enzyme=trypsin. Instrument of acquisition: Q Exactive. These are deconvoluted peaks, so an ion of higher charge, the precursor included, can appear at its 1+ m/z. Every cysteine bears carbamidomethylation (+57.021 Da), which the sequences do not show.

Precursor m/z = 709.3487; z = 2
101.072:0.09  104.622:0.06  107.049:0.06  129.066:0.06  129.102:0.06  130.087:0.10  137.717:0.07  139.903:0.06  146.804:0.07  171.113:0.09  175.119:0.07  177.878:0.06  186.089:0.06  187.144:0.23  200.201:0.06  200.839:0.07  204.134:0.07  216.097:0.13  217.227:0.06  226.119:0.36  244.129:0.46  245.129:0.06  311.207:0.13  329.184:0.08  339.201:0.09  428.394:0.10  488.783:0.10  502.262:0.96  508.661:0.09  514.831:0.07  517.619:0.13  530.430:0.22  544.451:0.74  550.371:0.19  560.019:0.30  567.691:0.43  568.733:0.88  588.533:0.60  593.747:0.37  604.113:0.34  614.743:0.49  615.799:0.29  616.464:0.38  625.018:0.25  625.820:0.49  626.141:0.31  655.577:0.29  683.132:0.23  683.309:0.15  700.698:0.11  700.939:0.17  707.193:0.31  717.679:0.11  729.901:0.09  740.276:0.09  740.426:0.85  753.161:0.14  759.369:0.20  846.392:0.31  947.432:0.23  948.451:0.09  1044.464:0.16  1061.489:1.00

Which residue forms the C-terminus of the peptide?
Lysine, i.e. K.

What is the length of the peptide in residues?
A total of 14 residues.

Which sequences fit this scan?
AATINTSEQPNSGK
Confidence: 99%

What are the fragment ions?
  101.072 Q immonium
  129.102 y1-18
  130.087 y1-17
  204.134 y2
  226.119 b3-18
  244.129 b3
  329.184 int TIN
  339.201 b4-18
  502.262 y5
  759.369 y7
  846.392 y8
  947.432 y9
  1044.464 y10-17
  1061.489 y10

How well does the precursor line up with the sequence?
That is an error of -1.2 ppm, since the calculated m/z is 709.3495.